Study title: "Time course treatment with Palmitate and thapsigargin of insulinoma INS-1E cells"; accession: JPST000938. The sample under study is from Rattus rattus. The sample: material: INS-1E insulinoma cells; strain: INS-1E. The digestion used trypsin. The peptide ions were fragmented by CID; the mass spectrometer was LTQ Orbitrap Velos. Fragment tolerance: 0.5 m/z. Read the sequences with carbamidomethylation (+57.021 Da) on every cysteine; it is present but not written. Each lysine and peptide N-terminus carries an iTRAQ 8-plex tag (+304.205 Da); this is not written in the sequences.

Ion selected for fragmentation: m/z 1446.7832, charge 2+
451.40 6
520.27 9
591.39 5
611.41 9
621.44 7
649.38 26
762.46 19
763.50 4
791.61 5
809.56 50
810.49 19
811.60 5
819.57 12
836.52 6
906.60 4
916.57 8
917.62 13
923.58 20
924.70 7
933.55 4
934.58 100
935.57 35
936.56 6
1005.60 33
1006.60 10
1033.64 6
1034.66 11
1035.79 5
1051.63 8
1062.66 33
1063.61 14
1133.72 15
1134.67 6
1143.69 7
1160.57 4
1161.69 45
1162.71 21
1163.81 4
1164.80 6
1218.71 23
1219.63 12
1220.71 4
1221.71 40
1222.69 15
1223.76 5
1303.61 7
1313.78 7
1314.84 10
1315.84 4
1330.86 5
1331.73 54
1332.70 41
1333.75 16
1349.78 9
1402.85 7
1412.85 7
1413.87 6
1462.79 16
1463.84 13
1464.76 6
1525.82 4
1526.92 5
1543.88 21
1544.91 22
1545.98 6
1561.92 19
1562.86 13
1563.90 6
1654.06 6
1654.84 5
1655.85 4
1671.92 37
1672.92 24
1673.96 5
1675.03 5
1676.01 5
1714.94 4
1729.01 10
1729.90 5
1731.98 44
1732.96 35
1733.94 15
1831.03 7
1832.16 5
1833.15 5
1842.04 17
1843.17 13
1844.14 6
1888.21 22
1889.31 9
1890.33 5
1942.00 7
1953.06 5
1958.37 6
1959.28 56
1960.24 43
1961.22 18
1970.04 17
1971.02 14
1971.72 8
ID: TNELGDAGVGLVLQGLQNPTCK
Estimated confidence: 0.99
Chemical formula: C110[13C]14H210N34[15N]2O40S | Matched intensity: 85% | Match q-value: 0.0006 | Order taken from the database: T1-N2, P19-T20
Peaks accounted for: 451.40 = y1; 520.27 = b2; 611.41 = y2; 621.44 = a3; 649.38 = b3; 762.46 = b4; 763.50 = b4 13C; 809.56 = y4; 810.49 = y4 13C; 819.57 = b5; 916.57 = b6-H2O; 917.62 = b6-NH3; 923.58 = y5; 924.70 = y5 13C; 934.58 = b6; 935.57 = b6 13C; 1005.60 = b7; 1006.60 = b7 13C; 1033.64 = y6-H2O; 1034.66 = a8; 1051.63 = y6; 1062.66 = b8; 1063.61 = b8 13C; 1133.72 = a9; 1143.69 = b9-H2O; 1161.69 = b9; 1162.71 = b9 13C; 1164.80 = y7; 1218.71 = b10; 1219.63 = b10 13C; 1221.71 = y8; 1222.69 = y8 13C; 1313.78 = b11-H2O; 1314.84 = b11-NH3; 1315.84 = b11-NH3 13C; 1331.73 = b11; 1332.70 = b11 13C; 1349.78 = y9; 1402.85 = a12; 1412.85 = b12-H2O; 1462.79 = y10; 1463.84 = y10 13C; 1526.92 = b13-NH3; 1543.88 = b13; 1561.92 = y11; 1562.86 = y11 13C; 1654.06 = b14-H2O; 1671.92 = b14; 1672.92 = b14 13C; 1675.03 = y12; 1676.01 = y12 13C; 1714.94 = y13-NH3; 1729.01 = b15; 1729.90 = b15 13C; 1731.98 = y13; 1732.96 = y13 13C; 1831.03 = y14; 1832.16 = y14 13C; 1842.04 = b16; 1843.17 = b16 13C; 1888.21 = y15; 1889.31 = y15 13C; 1953.06 = b17-NH3; 1959.28 = y16; 1960.24 = y16 13C; 1970.04 = b17; 1971.02 = b17 13C